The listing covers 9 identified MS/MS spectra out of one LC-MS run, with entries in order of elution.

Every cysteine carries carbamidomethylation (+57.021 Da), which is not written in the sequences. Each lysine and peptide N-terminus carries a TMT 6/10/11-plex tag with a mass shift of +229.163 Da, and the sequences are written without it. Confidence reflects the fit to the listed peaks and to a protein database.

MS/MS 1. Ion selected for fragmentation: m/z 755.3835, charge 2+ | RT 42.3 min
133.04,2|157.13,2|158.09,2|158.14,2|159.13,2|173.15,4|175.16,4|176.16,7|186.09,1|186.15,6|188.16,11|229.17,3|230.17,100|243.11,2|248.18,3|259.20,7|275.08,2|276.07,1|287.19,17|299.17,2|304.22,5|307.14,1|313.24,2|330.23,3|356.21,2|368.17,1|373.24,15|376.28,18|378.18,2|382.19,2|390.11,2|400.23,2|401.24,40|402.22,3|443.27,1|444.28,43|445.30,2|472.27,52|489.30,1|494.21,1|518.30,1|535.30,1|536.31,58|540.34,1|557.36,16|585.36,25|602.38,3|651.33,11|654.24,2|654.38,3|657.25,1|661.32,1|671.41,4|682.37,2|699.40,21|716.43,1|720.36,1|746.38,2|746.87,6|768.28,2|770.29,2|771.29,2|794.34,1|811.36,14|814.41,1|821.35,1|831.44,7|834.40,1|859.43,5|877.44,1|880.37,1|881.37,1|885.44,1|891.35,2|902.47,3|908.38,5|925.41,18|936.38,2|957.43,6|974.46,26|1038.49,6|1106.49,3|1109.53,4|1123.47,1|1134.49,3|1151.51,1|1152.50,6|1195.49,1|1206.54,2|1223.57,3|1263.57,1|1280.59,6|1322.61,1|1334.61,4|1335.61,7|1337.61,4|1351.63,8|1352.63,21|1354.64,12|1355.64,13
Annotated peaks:
230.17 → cleaved tag
536.31 → y2
472.27 → b3
444.28 → a3
401.24 → b2
974.46 → b7
585.36 → b4
699.40 → b5
925.41 → y5
376.28 → y1
287.19 → b1
557.36 → a4
373.24 → a2
811.36 → y4
651.33 → y3
831.44 → a6
259.20 → a1
1038.49 → y6
957.43 → b7-17
746.87 → precursor-17^2
859.43 → b6
908.38 → y5-17
671.41 → a5
1109.53 → y7
1106.49 → a8
1223.57 → y8
1134.49 → b8
133.04 → Imm-C(cam)
275.08 → internal NC
1206.54 → y8-17
299.17 → internal NAL
682.37 → b5-17
158.09 → internal NA-28
746.38 → precursor-18^2
390.11 → internal NCD
186.09 → internal NA
518.30 → y2-18
276.07 → internal CD
794.34 → y4-17
Matches:
- GNALNCDCK - 0.99
PTMs: only the fixed ones
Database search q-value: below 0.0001
Organism: Mus musculus
Stretches of unproven order: none

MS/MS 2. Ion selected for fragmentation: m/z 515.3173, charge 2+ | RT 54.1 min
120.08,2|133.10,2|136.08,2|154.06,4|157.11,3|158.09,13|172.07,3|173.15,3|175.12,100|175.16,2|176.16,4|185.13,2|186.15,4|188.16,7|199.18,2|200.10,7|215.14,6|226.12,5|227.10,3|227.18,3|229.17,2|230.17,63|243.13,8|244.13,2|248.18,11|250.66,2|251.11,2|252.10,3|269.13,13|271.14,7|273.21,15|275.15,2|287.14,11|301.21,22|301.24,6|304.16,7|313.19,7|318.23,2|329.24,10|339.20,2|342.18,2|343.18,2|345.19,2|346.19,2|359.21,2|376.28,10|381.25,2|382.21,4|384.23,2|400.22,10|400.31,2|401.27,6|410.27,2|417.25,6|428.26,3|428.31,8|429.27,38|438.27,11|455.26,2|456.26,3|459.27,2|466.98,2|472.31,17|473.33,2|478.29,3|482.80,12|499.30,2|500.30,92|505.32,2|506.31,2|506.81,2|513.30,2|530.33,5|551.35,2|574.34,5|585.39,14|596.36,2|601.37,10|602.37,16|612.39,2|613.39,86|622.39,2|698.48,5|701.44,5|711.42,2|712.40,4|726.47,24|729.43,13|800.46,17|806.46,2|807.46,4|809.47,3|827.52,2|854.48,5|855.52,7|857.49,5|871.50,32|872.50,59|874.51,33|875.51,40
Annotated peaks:
175.12 → y1
500.30 → b3
613.39 → b4
230.17 → cleaved tag
429.27 → b2
726.47 → b5
301.21 → b1
472.31 → a3
273.21 → a1
585.39 → a4
158.09 → y1-17
729.43 → y6
287.14 → y2-17
400.22 → y3-17
601.37 → y5
243.13 → internal LE
200.10 → internal QA
855.52 → b6
304.16 → y2
313.19 → internal QAL
215.14 → internal LE-28
417.25 → y3
401.27 → a2
698.48 → a5
530.33 → y4
712.40 → y6-17
157.11 → y1-18
227.18 → internal LL
827.52 → a6
185.13 → internal AL
506.31 → precursor-18^2
506.81 → precursor-17^2
199.18 → internal LL-28
513.30 → y4-17
711.42 → y6-18
596.36 → b4-17
Matches:
- AQALLER - 0.99
PTMs: only the fixed ones
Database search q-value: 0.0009
Organism: Mus musculus
Stretches of unproven order: none

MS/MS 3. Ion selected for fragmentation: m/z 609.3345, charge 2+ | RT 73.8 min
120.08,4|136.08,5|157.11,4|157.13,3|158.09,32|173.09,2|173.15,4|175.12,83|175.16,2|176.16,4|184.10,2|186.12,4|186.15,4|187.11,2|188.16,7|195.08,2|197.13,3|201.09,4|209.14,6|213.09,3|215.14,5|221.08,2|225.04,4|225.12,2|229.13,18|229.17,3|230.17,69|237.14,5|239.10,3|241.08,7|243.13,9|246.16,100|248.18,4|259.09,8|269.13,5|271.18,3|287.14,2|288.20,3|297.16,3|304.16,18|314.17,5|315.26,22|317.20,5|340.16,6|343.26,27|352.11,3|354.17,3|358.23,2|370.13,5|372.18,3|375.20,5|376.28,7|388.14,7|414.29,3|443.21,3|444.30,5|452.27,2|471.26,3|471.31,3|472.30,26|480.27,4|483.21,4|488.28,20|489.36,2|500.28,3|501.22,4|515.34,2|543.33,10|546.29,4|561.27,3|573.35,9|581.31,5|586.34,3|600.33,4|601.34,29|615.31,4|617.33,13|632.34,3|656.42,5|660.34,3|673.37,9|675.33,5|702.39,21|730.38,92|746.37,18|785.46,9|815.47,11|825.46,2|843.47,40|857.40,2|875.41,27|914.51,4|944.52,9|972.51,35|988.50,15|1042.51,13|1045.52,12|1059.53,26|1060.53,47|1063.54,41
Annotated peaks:
246.16 → y2
730.38 → b4
175.12 → y1
230.17 → cleaved tag
843.47 → b5
972.51 → b6
158.09 → y1-17
601.34 → b3
875.41 → y7
343.26 → b1
472.30 → b2
315.26 → a1
702.39 → a4
488.28 → y4
229.13 → y2-17
746.37 → y6
617.33 → y5
815.47 → a5
944.52 → a6
243.13 → internal EL
573.35 → a3
259.09 → internal EE
241.08 → internal EE-18
388.14 → internal EEE
215.14 → internal EL-28
314.17 → internal LEA
375.20 → y3
370.13 → internal EEE-18
444.30 → a2
501.22 → internal EEEL
157.11 → y1-18
600.33 → precursor-18^2
201.09 → internal EA
471.26 → y4-17
372.18 → internal EEL
443.21 → internal ELEA
354.17 → internal EEL-18
857.40 → y7-18
225.12 → internal EL-18
173.09 → internal EA-28
825.46 → b5-18
Matches:
- LEEELEAR - 0.99
PTMs: only the fixed ones
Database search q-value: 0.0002
Stretches of unproven order: none

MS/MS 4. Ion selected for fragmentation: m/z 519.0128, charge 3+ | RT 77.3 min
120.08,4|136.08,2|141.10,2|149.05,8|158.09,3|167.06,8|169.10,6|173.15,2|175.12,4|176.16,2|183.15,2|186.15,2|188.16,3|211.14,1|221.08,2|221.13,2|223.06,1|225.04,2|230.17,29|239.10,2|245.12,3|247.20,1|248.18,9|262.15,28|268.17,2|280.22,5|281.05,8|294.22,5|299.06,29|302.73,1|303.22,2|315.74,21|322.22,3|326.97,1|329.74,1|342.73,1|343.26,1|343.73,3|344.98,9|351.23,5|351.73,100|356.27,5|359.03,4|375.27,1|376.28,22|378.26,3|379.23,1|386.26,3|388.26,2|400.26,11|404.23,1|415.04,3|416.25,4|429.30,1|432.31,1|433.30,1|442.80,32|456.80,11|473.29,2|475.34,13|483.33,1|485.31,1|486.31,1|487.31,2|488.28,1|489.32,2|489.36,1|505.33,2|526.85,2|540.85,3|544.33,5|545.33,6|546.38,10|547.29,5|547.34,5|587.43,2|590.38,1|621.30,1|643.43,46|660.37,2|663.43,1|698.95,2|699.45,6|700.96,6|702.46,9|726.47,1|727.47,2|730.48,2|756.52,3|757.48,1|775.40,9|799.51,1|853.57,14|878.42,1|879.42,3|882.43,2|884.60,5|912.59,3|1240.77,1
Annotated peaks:
351.73 → b2^2
643.43 → y4
230.17 → cleaved tag
376.28 → y1
853.57 → y6
475.34 → y2
456.80 → b4^2
400.26 → b3^2
546.38 → y3
702.46 → b2
169.10 → internal PA
294.22 → b1^2
884.60 → a4
540.85 → b6^2
756.52 → y5
912.59 → b4
322.22 → y4^2
587.43 → b1
141.10 → internal PA-28
268.17 → internal PAV
183.15 → internal PL-28
505.33 → b5^2
211.14 → internal PL
799.51 → b3
590.38 → b7^2
379.23 → internal PLPA
342.73 → b2-18^2
Matches:
- KDPLPAVK - 0.99
PTMs: only the fixed ones
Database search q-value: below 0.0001
Organism: Mus musculus
Stretches of unproven order: none

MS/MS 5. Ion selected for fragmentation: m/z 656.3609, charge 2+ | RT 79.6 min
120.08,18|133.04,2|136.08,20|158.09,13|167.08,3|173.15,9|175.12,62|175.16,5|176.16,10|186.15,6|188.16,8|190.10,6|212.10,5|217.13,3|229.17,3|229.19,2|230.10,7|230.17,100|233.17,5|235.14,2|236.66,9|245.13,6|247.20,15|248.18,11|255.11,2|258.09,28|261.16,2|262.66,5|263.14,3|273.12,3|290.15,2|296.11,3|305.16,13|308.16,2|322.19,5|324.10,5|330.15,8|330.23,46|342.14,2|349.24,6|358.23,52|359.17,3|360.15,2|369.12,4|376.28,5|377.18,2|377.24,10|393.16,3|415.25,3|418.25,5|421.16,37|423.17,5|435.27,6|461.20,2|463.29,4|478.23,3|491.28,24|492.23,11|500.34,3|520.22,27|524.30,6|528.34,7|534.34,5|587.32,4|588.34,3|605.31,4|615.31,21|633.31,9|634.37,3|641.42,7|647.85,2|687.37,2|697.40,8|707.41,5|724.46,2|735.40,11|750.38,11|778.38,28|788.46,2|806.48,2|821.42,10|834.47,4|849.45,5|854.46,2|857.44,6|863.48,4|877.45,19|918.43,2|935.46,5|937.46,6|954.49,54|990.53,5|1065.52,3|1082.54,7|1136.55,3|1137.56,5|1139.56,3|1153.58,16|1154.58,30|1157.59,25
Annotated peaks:
230.17 → cleaved tag
175.12 → y1
954.49 → y7
358.23 → b1
330.23 → a1
421.16 → internal PCY
778.38 → b4
520.22 → internal PCYV
615.31 → b3
136.08 → Imm-Y
877.45 → b5
120.08 → Imm-F
158.09 → y1-17
305.16 → y2-17
750.38 → a4
633.31 → internal PCYVL
697.40 → y5
857.44 → y6
937.46 → y7-17
435.27 → y3
849.45 → a5
322.19 → y2
423.17 → internal CYV
990.53 → b6
418.25 → y3-17
534.34 → y4
587.32 → a3
647.85 → precursor-17^2
133.04 → Imm-C(cam)
Matches:
- QPCYVLFR - 0.99
PTMs: only the fixed ones
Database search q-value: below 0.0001
Organism: Mus musculus
Stretches of unproven order: none
Further peaks fit a co-eluting peptide: FNPFVTSDR [z=2] - y2 290.15, y3 377.18, y4 478.23, b2 491.28, b3 588.34, b4 735.40, y7 821.42, b5 834.47, y8 935.46

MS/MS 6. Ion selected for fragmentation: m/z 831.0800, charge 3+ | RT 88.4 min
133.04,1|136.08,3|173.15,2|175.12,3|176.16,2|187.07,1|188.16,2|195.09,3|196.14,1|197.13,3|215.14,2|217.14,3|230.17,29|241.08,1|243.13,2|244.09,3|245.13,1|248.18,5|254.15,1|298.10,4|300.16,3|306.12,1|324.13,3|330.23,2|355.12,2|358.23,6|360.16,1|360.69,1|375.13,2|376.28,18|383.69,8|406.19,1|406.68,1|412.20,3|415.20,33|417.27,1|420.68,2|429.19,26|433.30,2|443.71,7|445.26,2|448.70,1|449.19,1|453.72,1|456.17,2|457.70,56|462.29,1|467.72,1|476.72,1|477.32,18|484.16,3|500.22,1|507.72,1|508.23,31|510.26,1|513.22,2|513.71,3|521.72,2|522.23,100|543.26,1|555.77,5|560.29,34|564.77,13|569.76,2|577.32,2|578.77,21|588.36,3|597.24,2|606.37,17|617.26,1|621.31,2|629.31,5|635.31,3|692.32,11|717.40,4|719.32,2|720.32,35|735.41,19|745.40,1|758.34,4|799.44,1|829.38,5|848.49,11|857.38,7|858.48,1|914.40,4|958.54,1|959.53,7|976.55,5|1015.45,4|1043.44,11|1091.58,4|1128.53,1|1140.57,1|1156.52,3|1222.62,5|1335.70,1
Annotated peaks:
522.23 → b7^2
457.70 → b6^2
720.32 → b4
560.29 → b3
230.17 → cleaved tag
429.19 → b5^2
578.77 → b8^2
735.41 → y4
376.28 → y1
477.32 → y2
606.37 → y3
692.32 → a4
848.49 → y5
1043.44 → b7
857.38 → b5
959.53 → y6-17
358.23 → b1
1222.62 → y8
976.55 → y6
829.38 → a5
717.40 → y4-18
1015.45 → a7
1091.58 → y7
914.40 → b6
298.10 → internal CH
758.34 → b11^2
588.36 → y3-18
635.31 → b9^2
513.71 → b7-17^2
300.16 → internal GEI
1156.52 → b8
244.09 → internal DQ
484.16 → internal CHGE
195.09 → internal HG
324.13 → internal HGE
217.14 → internal IM-28
420.68 → b5-17^2
375.13 → internal MDQ
243.13 → internal EI
445.26 → b2
355.12 → internal CHG
215.14 → internal EI-28
330.23 → a1
569.76 → b8-18^2
513.22 → b7-18^2
133.04 → Imm-C(cam)
306.12 → internal HGE-18
1335.70 → y9
187.07 → internal GE
958.54 → y6-18
1128.53 → a8
448.70 → b6-18^2
449.19 → b6-17^2
543.26 → b3-17
245.13 → internal IM
360.16 → internal IMD
417.27 → a2
Matches:
- QSDCHGEIIMDQLEETK - 0.99
PTMs: only the fixed ones
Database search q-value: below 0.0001
Organism: Mus musculus
Stretches of unproven order: none

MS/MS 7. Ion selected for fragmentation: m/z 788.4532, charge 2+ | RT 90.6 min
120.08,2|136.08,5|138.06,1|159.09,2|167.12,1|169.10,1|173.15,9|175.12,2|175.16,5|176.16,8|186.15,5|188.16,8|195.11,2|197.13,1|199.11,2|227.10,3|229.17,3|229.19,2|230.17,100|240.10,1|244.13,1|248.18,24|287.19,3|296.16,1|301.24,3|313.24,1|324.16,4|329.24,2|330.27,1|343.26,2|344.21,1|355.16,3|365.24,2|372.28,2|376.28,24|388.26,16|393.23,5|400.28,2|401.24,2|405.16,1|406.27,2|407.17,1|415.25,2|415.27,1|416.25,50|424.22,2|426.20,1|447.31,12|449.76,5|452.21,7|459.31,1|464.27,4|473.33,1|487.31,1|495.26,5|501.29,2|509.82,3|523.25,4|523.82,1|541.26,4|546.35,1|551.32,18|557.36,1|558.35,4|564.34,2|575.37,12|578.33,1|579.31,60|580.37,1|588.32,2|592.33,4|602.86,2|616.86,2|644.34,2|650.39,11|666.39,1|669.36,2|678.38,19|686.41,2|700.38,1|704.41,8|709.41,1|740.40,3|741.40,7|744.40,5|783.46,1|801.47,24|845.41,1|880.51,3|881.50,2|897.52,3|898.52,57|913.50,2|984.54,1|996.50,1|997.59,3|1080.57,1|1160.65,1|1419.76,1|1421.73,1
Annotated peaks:
230.17 → cleaved tag
579.31 → b2
898.52 → y6
416.25 → b1
801.47 → y5
376.28 → y1
678.38 → b3
551.32 → a2
388.26 → a1
447.31 → y2
575.37 → y3
650.39 → a3
704.41 → y4
452.21 → internal PPEQ
136.08 → Imm-Y
449.76 → y6^2
558.35 → y3-17
324.16 → internal PPE
523.25 → internal PPEQA
227.10 → internal PE
997.59 → y7
355.16 → internal PEQ
880.51 → y6-18
686.41 → y4-18
199.11 → internal PE-28
881.50 → y6-17
195.11 → internal PP
159.09 → Imm-W
401.24 → y5^2
167.12 → internal PP-28
783.46 → y5-18
1160.65 → y8
557.36 → y3-18
426.20 → internal PEQA
197.13 → internal VP
Matches:
- WYVPPEQAK - 0.99
PTMs: only the fixed ones
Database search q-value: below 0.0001
Organism: Mus musculus
Stretches of unproven order: none
Further peaks fit a co-eluting peptide: YAQAGFEGFK [z=2] - b2 464.27, y3 580.37, b3 592.33, y4 709.41, y6 913.50, y7 984.54, b7 996.50

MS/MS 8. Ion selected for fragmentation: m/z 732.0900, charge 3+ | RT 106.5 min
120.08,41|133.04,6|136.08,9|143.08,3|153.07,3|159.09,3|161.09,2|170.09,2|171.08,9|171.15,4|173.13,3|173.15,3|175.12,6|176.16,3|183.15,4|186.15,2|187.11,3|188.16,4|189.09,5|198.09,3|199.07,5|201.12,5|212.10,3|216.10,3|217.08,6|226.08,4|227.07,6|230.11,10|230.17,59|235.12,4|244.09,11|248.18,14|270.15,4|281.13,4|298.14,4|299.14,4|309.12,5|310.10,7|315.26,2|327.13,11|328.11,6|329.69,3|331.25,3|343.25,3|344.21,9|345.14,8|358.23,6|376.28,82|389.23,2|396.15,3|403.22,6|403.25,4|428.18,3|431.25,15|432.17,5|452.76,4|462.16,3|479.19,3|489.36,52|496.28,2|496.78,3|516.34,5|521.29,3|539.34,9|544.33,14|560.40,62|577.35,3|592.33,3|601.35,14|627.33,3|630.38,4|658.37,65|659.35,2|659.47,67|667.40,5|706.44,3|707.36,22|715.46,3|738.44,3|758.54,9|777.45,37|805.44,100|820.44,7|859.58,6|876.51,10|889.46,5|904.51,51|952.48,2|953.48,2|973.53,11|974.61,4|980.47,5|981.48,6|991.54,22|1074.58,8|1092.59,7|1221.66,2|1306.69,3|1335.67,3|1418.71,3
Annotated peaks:
805.44 → b6
376.28 → y1
659.47 → y4
658.37 → b5
560.40 → y3
230.17 → cleaved tag
489.36 → y2
904.51 → b7
120.08 → Imm-F
777.45 → a6
991.54 → b8
431.25 → b2
544.33 → b3
601.35 → b4
244.09 → internal QD
973.53 → b8-18
327.13 → internal TQD-18
876.51 → a7
230.11 → internal TQ
344.21 → b1
171.08 → internal ST-18
758.54 → y5
345.14 → internal TQD
1074.58 → b9-18
1092.59 → b9
859.58 → y6
217.08 → internal DT
199.07 → internal DT-18
189.09 → internal ST
201.12 → internal SL
432.17 → internal STQD
516.34 → a3
630.38 → a5
403.25 → a2
974.61 → y7
216.10 → internal QD-28
173.13 → internal SL-28
187.11 → internal VS
1418.71 → b12-18
1335.67 → b11
212.10 → internal TQ-18
161.09 → internal ST-28
Matches:
- NSLGGFVSTQDTVVALK - 0.99
PTMs: only the fixed ones
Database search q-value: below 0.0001
Organism: Mus musculus
Stretches of unproven order: none

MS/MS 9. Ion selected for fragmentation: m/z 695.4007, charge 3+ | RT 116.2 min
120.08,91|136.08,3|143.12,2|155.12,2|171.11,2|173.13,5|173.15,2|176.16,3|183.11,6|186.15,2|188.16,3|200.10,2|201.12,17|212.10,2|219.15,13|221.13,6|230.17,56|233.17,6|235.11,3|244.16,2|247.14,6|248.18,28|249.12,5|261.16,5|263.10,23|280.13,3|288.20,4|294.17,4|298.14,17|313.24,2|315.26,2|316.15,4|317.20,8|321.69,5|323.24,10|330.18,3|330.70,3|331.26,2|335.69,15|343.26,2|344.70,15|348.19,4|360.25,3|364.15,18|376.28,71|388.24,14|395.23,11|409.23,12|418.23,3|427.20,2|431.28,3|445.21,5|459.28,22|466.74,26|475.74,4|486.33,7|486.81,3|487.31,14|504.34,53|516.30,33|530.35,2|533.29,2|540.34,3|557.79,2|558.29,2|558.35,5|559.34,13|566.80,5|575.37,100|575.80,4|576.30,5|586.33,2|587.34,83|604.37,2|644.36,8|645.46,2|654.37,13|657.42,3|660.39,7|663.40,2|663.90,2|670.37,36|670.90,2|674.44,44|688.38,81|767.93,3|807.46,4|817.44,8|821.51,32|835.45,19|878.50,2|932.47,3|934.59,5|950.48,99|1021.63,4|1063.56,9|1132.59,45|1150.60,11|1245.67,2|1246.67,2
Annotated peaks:
575.37 → y3
950.48 → b8
120.08 → Imm-F
587.34 → b5
688.38 → b6
376.28 → y1
230.17 → cleaved tag
504.34 → y2
1132.59 → b10-18
674.44 → y4
670.37 → b6-18
516.30 → b4
821.51 → y5
263.10 → internal FD
459.28 → b3
835.45 → b7
364.15 → internal TFD
201.12 → internal LS
298.14 → internal DLS-18
388.24 → b2
487.31 → y2-17
559.34 → y8-17^2
219.15 → internal FV-28
1150.60 → b10
1063.56 → b9
317.20 → b1
817.44 → b7-18
660.39 → a6
486.33 → y2-18
221.13 → internal TF-28
183.11 → internal LS-18
247.14 → internal FV
233.17 → internal LF-28
249.12 → internal TF
173.13 → internal LS-28
261.16 → internal LF
558.35 → y3-17
934.59 → y6
316.15 → internal DLS
1021.63 → y7
348.19 → internal SLF
807.46 → a7
932.47 → b8-18
235.11 → internal FD-28
431.28 → a3
360.25 → a2
657.42 → y4-17
330.18 → internal SLF-18
1246.67 → b11-18 M+1
244.16 → y2-17^2
200.10 → internal AQ
171.11 → internal VA
1245.67 → b11-18
143.12 → internal VA-28
Matches:
- SAAGATFDLSLFVAQK - 0.99
PTMs: only the fixed ones
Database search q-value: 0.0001
Organism: Mus musculus
Stretches of unproven order: none

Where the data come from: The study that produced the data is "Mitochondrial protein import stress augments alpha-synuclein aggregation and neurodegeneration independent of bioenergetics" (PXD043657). Material from Mus musculus was analysed. Triton X-100 insoluble spinal cord fraction, EasyPep trypsin/Lys-C digestion, TMT labelling, pooled, high-pH reversed-phase fractionation into 8 fractions, 135 min nanoLC gradient, Orbitrap Fusion Lumos, MS2 at 50k resolution. Experimental condition: material: spinal cord, Triton X-100 insoluble fraction; extract: 0.5% Triton X-100 insoluble fraction. Proteolysis: trypsin. Instrument | Orbitrap Fusion Lumos.